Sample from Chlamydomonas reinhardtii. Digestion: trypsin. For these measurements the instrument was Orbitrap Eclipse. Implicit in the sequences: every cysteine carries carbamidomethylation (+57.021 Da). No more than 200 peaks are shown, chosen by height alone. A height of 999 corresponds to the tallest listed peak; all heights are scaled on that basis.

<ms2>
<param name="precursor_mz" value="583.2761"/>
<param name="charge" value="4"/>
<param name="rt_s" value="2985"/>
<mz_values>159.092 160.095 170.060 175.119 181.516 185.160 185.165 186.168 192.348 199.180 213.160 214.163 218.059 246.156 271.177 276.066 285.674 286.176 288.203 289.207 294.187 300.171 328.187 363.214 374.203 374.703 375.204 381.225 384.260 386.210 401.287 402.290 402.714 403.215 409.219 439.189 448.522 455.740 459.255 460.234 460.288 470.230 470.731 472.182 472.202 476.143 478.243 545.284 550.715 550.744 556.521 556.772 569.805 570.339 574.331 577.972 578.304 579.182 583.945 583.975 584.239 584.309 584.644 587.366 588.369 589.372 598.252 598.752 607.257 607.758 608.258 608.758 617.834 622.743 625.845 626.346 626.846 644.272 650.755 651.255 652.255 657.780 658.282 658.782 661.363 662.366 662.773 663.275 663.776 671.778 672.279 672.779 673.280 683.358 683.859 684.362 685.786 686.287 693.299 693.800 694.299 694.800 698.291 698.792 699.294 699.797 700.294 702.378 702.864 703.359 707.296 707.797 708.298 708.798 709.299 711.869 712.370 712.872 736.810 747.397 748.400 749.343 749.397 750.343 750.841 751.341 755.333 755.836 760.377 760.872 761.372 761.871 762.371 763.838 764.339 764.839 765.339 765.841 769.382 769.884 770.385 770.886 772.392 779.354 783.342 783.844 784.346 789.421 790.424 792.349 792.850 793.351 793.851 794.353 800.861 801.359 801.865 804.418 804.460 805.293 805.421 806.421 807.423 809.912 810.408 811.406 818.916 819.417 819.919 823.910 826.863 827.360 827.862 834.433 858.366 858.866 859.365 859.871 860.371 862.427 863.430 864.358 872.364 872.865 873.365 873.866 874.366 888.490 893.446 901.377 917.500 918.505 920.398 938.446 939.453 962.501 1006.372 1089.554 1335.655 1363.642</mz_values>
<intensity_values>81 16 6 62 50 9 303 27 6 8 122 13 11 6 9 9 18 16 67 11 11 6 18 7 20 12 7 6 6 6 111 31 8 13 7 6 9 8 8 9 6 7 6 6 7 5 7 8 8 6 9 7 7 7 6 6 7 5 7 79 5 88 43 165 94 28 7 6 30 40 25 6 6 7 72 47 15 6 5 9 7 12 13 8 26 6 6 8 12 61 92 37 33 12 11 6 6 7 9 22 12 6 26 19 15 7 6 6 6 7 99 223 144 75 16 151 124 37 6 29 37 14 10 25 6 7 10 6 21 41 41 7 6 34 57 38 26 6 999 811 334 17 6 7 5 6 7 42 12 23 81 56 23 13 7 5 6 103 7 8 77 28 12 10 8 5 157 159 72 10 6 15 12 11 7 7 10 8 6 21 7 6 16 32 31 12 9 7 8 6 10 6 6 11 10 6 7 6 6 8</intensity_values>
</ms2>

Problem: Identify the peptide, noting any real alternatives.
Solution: {"IGTHSGTFHCDEALGCWLLR": "99%"}

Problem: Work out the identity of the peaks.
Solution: [(159.092, "W immonium"), (160.095, "W immonium iso1"), (175.119, "y1"), (271.177, "y2-17"), (285.674, "y4-17^2"), (288.203, "y2"), (289.207, "y2 iso1"), (294.187, "y4^2"), (374.203, "y5^2"), (374.703, "y5^2 iso1"), (375.204, "y5^2 iso2"), (381.225, "a4"), (384.260, "y3-17"), (401.287, "y3"), (402.290, "y3 iso1"), (402.714, "y6^2"), (409.219, "b4"), (459.255, "y7^2"), (476.143, "internal CDEA"), (478.243, "b5-18"), (570.339, "y4-17"), (587.366, "y4"), (588.369, "y4 iso1"), (589.372, "y4 iso2"), (598.252, "b11-18^2"), (598.752, "b11-18^2 iso1"), (607.257, "b11^2"), (607.758, "b11^2 iso1"), (608.258, "b11^2 iso2"), (608.758, "b11^2 iso3"), (662.773, "b12-18^2"), (663.275, "b12-18^2 iso1"), (663.776, "b12-18^2 iso2"), (671.778, "b12^2"), (672.279, "b12^2 iso1"), (672.779, "b12^2 iso2"), (673.280, "b12^2 iso3"), (698.291, "b13-18^2"), (698.792, "b13-18^2 iso1"), (699.294, "b13-18^2 iso2"), (699.797, "b13-18^2 iso3"), (707.296, "b13^2"), (747.397, "y5"), (763.838, "b14^2"), (764.339, "b14^2 iso1"), (764.839, "b14^2 iso2"), (765.339, "b14^2 iso3"), (783.342, "b15-18^2"), (783.844, "b15-18^2 iso1"), (784.346, "b15-18^2 iso2"), (792.349, "b15^2"), (804.418, "y6"), (805.421, "y6 iso1"), (806.421, "y6 iso2"), (807.423, "y6 iso3"), (872.364, "b16^2"), (872.865, "b16^2 iso1"), (873.365, "b16^2 iso2"), (873.866, "b16^2 iso3"), (917.500, "y7"), (918.505, "y7 iso1"), (938.446, "b9"), (939.453, "b9 iso1")]

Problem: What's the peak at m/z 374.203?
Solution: The ion observed at m/z 374.203 is y5^2. It represents the last 5 residues (CWLLR), charge 2+.